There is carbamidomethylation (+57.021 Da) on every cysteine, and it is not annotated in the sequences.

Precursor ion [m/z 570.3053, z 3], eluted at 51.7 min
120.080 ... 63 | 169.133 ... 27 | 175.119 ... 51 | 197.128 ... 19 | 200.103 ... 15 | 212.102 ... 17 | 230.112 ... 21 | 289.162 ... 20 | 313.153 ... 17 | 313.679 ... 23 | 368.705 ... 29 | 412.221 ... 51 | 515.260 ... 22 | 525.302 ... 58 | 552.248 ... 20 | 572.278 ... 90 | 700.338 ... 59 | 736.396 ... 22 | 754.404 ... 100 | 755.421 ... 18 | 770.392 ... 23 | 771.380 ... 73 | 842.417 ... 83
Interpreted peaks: y1 +R = 175.119 | y2 +N = 289.162 | y4 +PQ[Deamidated] = 515.260 | y5 +G = 572.278 | y6 +Q = 700.338 | y7 +A = 771.380 | y8 +A = 842.417 | b2 +PV = 197.128 | b5 +SGA = 412.221 | b6 +L = 525.302 | b8 +TQ = 754.404 | b8-H2O = 736.396 | a2 = 169.133 | internal AQ = 200.103 | internal TQ-H2O = 212.102 | internal TQ = 230.112
Top candidate: PVSGALTQLAAQGPQ[Deamidated]NR
ID confidence: 65%
Competing matches: PVSGALTQLAAQGPQN[Deamidated]R - 30%

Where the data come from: The sample: organism: Medusavirus; material: purified virus particles; extract: whole virion proteins, tryptic digest; genome: AP018495. Protein cleavage by trypsin. What were the spectra measured on? Q Exactive Plus.